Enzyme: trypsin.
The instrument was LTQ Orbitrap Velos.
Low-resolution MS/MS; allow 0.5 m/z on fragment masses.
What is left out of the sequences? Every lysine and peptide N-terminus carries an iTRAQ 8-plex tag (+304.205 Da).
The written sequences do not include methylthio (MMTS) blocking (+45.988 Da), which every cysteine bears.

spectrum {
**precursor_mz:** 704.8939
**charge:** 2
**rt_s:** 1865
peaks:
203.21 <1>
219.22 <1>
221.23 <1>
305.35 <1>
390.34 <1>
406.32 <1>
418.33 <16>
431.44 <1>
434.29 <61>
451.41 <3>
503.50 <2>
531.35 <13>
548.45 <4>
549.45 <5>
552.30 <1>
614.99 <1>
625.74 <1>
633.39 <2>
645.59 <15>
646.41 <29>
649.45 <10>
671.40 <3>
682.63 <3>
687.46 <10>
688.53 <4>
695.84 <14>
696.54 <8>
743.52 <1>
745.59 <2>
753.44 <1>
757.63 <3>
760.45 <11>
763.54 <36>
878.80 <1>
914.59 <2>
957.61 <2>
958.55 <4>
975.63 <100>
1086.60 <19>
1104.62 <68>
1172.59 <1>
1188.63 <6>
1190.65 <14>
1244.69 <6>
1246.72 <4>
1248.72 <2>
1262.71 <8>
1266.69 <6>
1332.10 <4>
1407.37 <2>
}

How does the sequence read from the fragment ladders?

The precursor ion (m/z 704.8939, charge 2+) has a neutral mass of 1407.773 Da.

For the y series, read from the C-terminus and start from water plus a proton (19.018):
y1 451.41: +432.39 = K(+304.21)
y3 649.45: +198.04 = a gap consistent with P + T, or V + V
y4 763.54: +114.09 = N
y6 975.63: +212.09 = a gap consistent with D + P, or L/I + V
Taking the last y ion from MH+ leaves 433.15 = E with the terminal +304.21

b ions in order from the N-terminus, measured from a proton (1.007):
b1 434.29: +433.28 = E with the terminal +304.21
b2 531.35: +97.06 = P
b3 646.41: +115.06 = D
b4 760.45: +114.04 = N
From the last b ion to the whole peptide (MH+, less water): 630.32 = unidentified residues

These steps get as far as EPDN(198.04 Da)K, leaving the gaps open.

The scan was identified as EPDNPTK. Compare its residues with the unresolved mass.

PT accounts for the 198.04 gap (calc. 198.100).
Calculated mass 1407.782 Da; observed 1407.773 Da.

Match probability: 0.99
Matched peaks:
- y1, 451.41
- y3, 649.45
- y4, 763.54
- y6, 975.63
- b1, 434.29
- b2, 531.35
- b3, 646.41
- b4, 760.45
- y6-H2O, 957.61
- a1, 406.32
- a2, 503.50
- prec-H2O^2, 695.84